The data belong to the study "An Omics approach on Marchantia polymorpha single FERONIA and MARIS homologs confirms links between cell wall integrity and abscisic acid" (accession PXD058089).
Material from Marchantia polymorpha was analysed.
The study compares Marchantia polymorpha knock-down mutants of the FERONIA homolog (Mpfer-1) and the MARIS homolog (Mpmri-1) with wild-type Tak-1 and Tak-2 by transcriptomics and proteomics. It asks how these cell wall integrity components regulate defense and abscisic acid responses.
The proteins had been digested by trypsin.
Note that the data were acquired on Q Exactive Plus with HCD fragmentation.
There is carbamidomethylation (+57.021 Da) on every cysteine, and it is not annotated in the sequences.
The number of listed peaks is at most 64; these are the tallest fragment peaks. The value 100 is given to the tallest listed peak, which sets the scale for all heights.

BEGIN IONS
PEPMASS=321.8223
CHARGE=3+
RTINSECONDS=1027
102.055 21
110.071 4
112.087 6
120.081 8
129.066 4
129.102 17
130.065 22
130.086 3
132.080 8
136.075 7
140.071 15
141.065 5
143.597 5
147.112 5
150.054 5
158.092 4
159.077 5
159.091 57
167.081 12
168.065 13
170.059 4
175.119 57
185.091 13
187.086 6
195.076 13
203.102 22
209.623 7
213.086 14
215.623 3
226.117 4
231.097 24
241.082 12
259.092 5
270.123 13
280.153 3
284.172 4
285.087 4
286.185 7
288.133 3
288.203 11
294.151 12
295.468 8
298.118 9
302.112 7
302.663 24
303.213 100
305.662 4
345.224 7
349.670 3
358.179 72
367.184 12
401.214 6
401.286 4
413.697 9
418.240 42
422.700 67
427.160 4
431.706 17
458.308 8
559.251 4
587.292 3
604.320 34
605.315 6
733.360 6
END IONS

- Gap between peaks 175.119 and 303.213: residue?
  Observed difference: 128.094. Matching residue: lysine (K). Residue mass: 128.095.

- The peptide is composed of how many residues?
  Length: 7 residues.

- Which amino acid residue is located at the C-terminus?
  Arginine, R.

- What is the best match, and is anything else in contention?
  TEEWDKR
Confidence: 99%

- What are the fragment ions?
  y1: 175.119
y2: 303.213
y3: 418.240
y3++: 209.623
y4: 604.320
y4++: 302.663
y5: 733.360
y5++: 367.184
y6++: 431.706
b2: 231.097
y1-NH3: 158.092
y2-NH3: 286.185
y2-NH3++: 143.597
y3-NH3: 401.214
y4-NH3: 587.292
y4-NH3++: 294.151
y5-H2O++: 358.179
y6-H2O++: 422.700
b2-H2O: 213.086
a2: 203.102
internal-EE-H2O: 241.082
internal-EE: 259.092
internal-WD: 302.112
internal-EWDK: 559.251
Imm-E: 102.055
Imm-R-NH3: 112.087
Imm-W: 159.091